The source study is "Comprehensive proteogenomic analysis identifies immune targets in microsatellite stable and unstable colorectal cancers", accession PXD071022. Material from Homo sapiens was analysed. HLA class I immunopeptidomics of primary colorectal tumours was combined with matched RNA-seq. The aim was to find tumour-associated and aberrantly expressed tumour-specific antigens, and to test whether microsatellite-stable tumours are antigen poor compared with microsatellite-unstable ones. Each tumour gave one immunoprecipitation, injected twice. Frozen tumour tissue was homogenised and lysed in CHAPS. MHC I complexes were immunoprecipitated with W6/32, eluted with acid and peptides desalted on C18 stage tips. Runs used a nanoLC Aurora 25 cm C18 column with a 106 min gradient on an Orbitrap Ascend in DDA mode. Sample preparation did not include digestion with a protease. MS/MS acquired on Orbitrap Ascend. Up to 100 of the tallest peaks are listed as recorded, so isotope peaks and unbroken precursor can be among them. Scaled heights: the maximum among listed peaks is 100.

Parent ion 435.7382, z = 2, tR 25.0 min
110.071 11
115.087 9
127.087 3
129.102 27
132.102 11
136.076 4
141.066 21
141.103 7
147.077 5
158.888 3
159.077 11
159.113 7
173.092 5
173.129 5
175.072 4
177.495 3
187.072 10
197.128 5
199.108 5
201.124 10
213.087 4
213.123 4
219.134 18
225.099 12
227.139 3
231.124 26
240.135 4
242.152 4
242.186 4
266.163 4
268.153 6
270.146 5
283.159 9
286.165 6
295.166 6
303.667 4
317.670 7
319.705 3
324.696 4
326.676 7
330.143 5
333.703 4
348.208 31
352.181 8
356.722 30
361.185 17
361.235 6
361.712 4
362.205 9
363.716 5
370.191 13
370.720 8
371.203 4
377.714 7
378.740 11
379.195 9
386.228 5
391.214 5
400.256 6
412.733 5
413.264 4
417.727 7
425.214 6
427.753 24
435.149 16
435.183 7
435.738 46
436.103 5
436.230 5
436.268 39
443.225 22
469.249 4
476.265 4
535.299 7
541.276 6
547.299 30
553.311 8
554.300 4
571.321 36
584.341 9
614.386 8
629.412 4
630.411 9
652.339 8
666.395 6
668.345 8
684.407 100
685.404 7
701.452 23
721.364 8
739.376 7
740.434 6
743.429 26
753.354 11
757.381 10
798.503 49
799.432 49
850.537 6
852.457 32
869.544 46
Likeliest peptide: ADLKHSSL
Assignment confidence: 99%
Modified residues: none; Calculated monoisotopic mass: 869.4607 Da; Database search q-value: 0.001; Protein match: Transmembrane channel-like protein 7 (TMC7, Q7Z402); Position in protein: 323-330
Fragment annotation: 132.102 y1 | 219.134 y2 | 443.225 y4 | 571.321 y5 | 286.165 y5++ | 684.407 y6 | 799.432 y7 | 187.072 b2 | 283.159 b5++ | 652.339 b6 | 326.676 b6++ | 739.376 b7 | 370.191 b7++ | 201.124 y2-H2O | 425.214 y4-H2O | 553.311 y5-H2O | 554.300 y5-NH3 | 666.395 y6-H2O | 333.703 y6-H2O++ | 391.214 y7-H2O++ | 547.299 b5-H2O | 317.670 b6-H2O++ | 721.364 b7-H2O | 361.185 b7-H2O++ | 159.077 a2 | 435.738 prec++ | 110.071 immonium H | 685.404 y6 isotope